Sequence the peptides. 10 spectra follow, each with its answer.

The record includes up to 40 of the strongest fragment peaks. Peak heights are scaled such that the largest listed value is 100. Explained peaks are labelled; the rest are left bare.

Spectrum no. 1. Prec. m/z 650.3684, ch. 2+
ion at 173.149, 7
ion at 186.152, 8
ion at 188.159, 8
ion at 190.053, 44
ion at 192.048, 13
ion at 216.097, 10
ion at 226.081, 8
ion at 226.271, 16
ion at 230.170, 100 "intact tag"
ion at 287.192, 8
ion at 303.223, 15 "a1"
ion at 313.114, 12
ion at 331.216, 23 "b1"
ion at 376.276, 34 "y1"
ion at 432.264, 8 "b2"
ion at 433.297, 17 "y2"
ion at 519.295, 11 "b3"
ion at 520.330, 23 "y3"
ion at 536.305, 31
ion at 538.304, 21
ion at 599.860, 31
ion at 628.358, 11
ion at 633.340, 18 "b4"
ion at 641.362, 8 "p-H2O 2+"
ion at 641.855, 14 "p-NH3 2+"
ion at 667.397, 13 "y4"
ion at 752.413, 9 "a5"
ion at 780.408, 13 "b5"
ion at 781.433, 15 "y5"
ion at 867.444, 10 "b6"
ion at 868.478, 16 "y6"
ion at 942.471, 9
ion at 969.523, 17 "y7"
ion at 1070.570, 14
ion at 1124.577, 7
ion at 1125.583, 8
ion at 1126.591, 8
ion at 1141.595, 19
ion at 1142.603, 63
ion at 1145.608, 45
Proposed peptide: (+229.16)-TTSNFSGK(+229.16) (confidence 0.99)

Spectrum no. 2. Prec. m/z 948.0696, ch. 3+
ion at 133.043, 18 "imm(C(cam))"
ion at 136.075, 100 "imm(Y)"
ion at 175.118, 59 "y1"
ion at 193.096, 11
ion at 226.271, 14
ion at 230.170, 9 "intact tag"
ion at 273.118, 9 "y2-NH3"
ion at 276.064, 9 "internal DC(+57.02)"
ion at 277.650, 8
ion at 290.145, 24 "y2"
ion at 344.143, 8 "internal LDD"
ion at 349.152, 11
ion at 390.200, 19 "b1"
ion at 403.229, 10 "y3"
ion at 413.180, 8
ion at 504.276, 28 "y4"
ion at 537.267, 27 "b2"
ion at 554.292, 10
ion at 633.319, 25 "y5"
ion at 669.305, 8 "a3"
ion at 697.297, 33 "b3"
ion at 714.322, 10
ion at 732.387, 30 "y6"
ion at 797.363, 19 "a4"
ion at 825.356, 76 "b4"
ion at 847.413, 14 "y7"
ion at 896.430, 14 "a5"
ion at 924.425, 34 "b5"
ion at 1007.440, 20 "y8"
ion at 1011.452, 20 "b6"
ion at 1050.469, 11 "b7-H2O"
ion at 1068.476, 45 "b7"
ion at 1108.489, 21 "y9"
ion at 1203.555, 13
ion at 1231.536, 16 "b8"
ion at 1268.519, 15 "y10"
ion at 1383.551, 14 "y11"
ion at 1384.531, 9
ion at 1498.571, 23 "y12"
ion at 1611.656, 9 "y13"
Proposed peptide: (+229.16)-C(+57.02)FC(+57.02)QVSGYLDDC(+57.02)TC(+57.02)DVETIDR (confidence 0.99)

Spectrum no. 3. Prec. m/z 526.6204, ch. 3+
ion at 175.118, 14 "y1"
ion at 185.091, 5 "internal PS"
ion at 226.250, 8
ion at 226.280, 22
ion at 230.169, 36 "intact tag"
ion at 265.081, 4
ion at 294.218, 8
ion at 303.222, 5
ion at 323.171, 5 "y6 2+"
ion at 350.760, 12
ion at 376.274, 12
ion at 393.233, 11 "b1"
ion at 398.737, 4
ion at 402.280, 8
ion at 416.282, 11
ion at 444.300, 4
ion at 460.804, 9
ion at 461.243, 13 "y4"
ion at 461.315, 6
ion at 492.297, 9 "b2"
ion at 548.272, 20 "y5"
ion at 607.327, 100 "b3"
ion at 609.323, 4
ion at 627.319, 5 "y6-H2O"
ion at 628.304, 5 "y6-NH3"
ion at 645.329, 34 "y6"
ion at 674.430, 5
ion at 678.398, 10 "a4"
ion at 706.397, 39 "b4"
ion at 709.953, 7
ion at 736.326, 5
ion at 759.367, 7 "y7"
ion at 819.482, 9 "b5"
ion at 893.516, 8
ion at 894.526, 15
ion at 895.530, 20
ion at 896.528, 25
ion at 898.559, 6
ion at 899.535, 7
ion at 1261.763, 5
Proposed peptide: (+229.16)-YVDVLNPSGTQR (confidence 0.99)

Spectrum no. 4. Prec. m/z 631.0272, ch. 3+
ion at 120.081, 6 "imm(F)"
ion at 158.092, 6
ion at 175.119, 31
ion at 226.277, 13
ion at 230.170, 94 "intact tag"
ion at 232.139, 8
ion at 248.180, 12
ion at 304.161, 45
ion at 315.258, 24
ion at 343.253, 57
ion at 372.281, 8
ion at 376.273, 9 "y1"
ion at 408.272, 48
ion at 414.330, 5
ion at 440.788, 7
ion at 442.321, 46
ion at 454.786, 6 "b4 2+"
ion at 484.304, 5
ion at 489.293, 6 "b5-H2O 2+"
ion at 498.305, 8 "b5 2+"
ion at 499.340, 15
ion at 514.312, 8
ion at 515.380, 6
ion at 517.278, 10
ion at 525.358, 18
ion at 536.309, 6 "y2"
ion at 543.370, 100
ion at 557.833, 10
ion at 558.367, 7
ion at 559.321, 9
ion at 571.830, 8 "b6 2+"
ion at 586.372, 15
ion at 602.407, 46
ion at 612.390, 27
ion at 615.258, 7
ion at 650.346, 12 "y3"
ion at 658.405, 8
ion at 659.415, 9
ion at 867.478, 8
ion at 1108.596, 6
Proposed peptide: (+229.16)-K(+229.16)TGYSFVNC(+57.02)K(+229.16) (confidence 0.90)

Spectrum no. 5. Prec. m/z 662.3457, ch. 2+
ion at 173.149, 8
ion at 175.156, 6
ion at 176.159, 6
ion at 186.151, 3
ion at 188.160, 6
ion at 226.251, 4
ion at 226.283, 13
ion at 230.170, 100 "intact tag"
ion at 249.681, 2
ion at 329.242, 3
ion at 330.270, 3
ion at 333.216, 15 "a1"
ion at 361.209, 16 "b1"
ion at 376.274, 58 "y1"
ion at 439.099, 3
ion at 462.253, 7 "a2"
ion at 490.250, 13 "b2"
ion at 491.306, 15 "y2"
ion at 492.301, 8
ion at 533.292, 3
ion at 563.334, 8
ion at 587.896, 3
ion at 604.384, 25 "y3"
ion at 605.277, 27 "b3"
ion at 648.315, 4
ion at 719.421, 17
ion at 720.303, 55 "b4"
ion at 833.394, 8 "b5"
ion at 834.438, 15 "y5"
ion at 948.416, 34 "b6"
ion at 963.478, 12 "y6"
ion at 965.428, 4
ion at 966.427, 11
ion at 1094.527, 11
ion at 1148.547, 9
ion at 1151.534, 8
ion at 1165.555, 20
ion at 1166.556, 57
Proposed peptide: (+229.16)-MEDDIDK(+229.16) (confidence 0.99)

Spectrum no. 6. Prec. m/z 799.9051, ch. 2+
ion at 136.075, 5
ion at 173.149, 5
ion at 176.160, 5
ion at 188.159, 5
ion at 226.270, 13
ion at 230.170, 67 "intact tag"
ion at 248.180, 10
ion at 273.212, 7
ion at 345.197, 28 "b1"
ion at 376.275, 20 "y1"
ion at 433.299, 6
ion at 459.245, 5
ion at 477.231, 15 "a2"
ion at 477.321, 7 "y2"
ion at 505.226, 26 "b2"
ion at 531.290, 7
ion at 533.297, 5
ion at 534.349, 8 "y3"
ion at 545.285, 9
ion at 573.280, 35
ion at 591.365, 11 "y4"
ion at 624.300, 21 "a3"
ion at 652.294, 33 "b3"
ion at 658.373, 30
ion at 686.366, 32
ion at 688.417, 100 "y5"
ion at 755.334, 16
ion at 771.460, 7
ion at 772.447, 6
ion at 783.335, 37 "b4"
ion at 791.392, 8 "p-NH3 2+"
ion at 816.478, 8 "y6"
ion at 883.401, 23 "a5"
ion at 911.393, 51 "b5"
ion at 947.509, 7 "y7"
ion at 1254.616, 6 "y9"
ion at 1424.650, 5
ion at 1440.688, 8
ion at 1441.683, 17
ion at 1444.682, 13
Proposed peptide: (+229.16)-DC(+57.02)FMQPGGTK(+229.16) (confidence 0.99)

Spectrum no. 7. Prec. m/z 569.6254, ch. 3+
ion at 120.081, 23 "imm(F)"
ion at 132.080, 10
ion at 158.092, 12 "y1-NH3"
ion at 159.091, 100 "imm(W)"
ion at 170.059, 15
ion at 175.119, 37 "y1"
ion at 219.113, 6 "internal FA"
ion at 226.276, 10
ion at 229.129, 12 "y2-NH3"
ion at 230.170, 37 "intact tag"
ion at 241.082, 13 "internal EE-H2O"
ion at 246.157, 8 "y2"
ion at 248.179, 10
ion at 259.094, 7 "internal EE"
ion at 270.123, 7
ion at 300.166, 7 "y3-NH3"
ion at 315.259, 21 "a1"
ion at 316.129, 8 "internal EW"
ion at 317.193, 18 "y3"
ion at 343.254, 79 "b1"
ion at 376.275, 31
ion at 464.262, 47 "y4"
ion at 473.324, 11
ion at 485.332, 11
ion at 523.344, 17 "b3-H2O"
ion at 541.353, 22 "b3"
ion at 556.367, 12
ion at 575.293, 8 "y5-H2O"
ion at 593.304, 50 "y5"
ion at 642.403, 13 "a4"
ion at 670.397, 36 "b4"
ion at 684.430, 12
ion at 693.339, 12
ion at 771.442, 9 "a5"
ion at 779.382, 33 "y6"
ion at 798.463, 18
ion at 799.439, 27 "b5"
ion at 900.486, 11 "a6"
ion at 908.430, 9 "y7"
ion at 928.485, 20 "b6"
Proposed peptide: (+229.16)-LPTEEEWEFAAR (confidence 0.99)

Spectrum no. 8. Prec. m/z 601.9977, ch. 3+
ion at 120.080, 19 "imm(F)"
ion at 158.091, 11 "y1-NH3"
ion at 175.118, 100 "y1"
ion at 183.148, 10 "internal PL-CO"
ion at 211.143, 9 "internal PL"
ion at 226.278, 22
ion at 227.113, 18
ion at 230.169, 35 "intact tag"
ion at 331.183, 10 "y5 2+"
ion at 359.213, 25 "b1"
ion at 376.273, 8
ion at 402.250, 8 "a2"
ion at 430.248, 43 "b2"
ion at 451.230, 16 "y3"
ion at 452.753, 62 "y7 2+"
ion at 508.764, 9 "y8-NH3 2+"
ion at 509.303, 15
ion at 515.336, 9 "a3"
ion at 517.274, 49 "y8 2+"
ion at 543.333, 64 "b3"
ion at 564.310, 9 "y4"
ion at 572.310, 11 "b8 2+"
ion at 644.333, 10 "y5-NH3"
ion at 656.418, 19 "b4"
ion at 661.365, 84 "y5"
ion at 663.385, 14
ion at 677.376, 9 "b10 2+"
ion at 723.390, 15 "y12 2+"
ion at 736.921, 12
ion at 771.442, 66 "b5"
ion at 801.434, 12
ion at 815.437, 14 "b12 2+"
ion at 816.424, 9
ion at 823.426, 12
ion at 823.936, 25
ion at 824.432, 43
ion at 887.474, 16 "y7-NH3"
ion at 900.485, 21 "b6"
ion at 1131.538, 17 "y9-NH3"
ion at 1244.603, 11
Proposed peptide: (+229.16)-EALLDESRPLFER (confidence 0.99)

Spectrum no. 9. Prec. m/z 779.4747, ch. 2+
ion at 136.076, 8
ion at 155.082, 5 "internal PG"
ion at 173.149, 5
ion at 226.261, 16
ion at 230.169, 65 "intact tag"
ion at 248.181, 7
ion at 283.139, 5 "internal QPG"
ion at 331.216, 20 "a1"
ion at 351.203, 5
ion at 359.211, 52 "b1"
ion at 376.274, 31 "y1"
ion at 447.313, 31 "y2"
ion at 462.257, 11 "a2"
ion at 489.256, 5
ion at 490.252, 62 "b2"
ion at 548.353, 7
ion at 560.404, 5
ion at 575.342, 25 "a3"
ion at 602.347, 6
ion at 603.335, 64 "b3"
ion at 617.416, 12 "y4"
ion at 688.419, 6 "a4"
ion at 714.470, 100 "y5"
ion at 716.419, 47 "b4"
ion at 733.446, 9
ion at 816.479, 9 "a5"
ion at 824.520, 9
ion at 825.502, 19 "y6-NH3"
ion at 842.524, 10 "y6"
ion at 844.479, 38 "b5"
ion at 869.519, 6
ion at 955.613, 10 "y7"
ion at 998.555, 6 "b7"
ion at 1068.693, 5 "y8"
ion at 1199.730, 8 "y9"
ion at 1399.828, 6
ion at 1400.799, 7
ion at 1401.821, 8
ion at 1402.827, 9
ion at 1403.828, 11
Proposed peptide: (+229.16)-EMIIQPGIAK(+229.16) (confidence 0.99)

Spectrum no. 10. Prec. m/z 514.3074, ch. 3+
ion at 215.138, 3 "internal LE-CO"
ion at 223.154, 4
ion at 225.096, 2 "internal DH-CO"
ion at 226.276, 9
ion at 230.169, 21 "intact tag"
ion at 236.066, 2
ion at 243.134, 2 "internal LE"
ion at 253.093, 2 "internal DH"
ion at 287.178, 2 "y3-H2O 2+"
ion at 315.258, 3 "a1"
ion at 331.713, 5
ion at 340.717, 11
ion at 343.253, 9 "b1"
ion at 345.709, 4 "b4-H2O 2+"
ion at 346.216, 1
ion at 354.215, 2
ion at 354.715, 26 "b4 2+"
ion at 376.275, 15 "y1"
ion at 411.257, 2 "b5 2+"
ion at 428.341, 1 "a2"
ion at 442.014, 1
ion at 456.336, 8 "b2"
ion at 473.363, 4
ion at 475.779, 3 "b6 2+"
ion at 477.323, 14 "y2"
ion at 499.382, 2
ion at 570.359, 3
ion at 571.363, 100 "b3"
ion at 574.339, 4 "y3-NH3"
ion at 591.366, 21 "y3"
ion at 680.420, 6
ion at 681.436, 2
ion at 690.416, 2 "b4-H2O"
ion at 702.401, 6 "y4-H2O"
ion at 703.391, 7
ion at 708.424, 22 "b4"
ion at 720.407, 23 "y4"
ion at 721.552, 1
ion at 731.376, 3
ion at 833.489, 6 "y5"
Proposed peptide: (+229.16)-LIDHLENTK(+229.16) (confidence 0.99)

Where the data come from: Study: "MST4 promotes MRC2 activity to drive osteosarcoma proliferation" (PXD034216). Biological source: Homo sapiens. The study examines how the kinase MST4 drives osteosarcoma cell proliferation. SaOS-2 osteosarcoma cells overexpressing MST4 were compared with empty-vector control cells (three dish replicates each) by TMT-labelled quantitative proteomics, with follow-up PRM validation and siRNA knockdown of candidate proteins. Sample conditions: strain: SaOS-2; material: osteosarcoma cells; tmt mix: MST4 overexpression and empty vector control, three replicates each. The proteins were cleaved with trypsin. Spectra were recorded on Orbitrap Fusion using HCD fragmentation.